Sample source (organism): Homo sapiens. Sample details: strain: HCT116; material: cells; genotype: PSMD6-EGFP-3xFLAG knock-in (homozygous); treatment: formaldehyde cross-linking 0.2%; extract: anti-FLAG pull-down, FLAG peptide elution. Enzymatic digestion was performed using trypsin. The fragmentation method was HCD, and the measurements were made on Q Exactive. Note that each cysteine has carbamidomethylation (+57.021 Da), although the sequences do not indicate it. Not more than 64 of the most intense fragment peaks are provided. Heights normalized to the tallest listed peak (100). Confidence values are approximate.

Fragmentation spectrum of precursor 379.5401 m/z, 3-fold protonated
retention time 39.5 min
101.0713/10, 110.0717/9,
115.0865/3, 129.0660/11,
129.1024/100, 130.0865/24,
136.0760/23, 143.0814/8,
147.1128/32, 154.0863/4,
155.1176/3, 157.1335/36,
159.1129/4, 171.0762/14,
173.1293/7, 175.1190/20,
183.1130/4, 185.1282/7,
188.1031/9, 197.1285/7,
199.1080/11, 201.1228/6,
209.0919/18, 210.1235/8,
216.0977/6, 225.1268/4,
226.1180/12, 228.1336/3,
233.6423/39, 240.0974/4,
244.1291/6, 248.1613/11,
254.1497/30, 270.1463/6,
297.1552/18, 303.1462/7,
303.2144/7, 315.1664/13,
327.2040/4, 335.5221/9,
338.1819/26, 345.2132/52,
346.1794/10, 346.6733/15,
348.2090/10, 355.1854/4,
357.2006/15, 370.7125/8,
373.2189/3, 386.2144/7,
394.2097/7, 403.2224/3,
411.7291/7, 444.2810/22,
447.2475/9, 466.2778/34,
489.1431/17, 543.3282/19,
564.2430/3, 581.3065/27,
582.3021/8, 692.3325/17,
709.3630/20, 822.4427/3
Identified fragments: 147.1128 y1 +K, 303.2144 y2 +R, 466.2778 y3 +Y, 233.6423 y3++, 581.3065 y4 +D, 709.3630 y5 +Q, 355.1854 y5++, 822.4427 y6 +L, 411.7291 y6++, 447.2475 y7++ +A, 244.1291 b2 +DK, 315.1664 b3 +A, 129.1024 y1-H2O, 130.0865 y1-NH3, 225.1268 y3-NH3++, 692.3325 y5-NH3, 346.1794 y5-H2O++, 346.6733 y5-NH3++, 226.1180 b2-H2O, 297.1552 b3-H2O, 270.1463 b5-NH3++, 101.0713 Q immonium, 136.0760 Y immonium
Peptide candidates:
  DKALQDYRK: firm, 99%
Calculated mass: 1135.5986 Da
Intensity explained: 49%
Backbone bonds with an ion: 7 of 8
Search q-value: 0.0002
Protein match: 26S proteasome regulatory subunit 10B (PSMC6, P62333)
Protein positions: 6-14
Taxon: Homo sapiens
Precursor neutral mass: 1135.598 Da
Order taken from the database: D1-K2